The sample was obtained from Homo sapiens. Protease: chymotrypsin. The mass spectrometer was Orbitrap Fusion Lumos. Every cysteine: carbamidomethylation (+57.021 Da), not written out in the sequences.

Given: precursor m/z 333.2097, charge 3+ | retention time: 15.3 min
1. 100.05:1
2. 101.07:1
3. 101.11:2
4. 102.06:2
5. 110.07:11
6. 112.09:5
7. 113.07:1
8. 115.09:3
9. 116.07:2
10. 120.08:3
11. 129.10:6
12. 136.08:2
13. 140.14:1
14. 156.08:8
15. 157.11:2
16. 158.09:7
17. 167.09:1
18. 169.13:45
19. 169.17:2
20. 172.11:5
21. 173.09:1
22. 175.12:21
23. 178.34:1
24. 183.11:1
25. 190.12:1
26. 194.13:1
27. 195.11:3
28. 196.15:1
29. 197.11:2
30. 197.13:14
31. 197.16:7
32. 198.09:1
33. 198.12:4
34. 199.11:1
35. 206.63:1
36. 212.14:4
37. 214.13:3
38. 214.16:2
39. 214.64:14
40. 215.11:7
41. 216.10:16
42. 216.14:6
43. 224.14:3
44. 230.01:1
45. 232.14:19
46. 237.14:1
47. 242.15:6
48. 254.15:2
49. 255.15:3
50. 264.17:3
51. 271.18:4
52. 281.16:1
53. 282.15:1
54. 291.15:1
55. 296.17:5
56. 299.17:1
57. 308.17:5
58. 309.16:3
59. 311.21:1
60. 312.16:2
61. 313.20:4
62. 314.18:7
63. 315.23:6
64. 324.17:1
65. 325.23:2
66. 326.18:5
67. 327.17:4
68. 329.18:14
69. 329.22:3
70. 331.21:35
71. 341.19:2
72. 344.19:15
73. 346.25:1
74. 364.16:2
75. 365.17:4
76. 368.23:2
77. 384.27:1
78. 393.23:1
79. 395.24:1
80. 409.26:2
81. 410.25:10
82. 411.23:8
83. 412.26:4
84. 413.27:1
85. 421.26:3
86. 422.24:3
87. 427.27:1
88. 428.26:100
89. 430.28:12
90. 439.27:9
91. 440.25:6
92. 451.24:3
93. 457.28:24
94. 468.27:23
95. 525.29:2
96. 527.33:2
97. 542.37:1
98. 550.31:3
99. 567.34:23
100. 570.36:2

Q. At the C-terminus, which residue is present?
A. R (arginine).

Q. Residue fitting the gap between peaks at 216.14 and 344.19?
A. The distance between the peaks is 128.05, which fits the residue mass of glutamine (Q), 128.06.

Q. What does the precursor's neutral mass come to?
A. 996.607 Da, i.e. (m/z − 1.00728) × 3.

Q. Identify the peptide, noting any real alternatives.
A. KSQLLPVGR
Match probability: 0.99

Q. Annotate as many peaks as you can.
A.
imm(Q)	101.07
a_1	101.11
imm(R-17)	112.09
y_1-18	157.11
y_1-17	158.09
internal PV-28	169.13
y_1	175.12
internal PV	197.13
internal SQ-18	198.09
b_2-18	198.12
b_2-17	199.11
y_2-18	214.13
internal QL-28	214.16
y_4^2	214.64
y_2-17	215.11
internal SQ	216.10
b_2	216.14
y_2	232.14
internal QL	242.15
internal PVG	254.15
y_5^2	271.18
y_3-18	313.20
y_3-17	314.18
b_3-18	326.18
b_3-17	327.17
internal SQL	329.18
y_3	331.21
b_3	344.19
y_4-18	410.25
y_4-17	411.23
b_8^2	412.26
y_4	428.26
b_4-18	439.27
b_4-17	440.25
b_4	457.28
a_5	542.37
b_5	570.36

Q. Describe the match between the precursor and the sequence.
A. The theoretical m/z is 333.2099, which gives an error of -0.7 ppm.

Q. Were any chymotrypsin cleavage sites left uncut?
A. 1; cleavage was missed after L4.

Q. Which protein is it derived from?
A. Sperm equatorial segment protein 1 (SPESP1, Q6UW49), residues 280 to 288.